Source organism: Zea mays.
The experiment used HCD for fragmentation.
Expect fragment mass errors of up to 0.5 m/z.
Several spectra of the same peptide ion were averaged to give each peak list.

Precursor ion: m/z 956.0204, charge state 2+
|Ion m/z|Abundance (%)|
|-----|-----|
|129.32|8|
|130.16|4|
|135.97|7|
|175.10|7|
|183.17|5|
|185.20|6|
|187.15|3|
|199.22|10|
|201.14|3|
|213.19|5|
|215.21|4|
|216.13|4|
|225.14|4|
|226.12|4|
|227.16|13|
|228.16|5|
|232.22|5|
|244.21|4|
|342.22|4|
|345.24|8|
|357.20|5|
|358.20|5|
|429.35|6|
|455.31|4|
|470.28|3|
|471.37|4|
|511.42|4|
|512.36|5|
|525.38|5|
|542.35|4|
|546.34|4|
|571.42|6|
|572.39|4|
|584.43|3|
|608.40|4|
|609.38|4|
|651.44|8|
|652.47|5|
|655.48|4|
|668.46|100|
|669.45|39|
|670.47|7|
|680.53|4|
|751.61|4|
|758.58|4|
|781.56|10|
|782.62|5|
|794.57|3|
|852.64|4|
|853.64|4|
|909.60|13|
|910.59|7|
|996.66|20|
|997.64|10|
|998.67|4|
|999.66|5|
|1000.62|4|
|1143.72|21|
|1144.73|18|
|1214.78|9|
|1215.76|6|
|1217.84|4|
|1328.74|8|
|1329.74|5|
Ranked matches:
  LLLDQNAFSGAIPPEIGR [99%]
Monoisotopic mass: 1910.0262 Da; Intensity explained: 66%; Bond coverage: 13 of 17; Order taken from the database: L3-Q5, P14-E15
Ion assignments: [(175.10, "y1"), (199.22, "a2"), (215.21, "y2-NH3"), (227.16, "b2"), (232.22, "y2"), (345.24, "y3"), (571.42, "y5"), (651.44, "y6-NH3"), (668.46, "y6"), (669.45, "y6 13C"), (680.53, "b6-NH3"), (751.61, "b7-NH3"), (781.56, "y7"), (782.62, "y7 13C"), (852.64, "y8"), (909.60, "y9"), (910.59, "y9 13C"), (996.66, "y10"), (997.64, "y10 13C"), (1143.72, "y11"), (1144.73, "y11 13C"), (1214.78, "y12"), (1328.74, "y13"), (1329.74, "y13 13C")]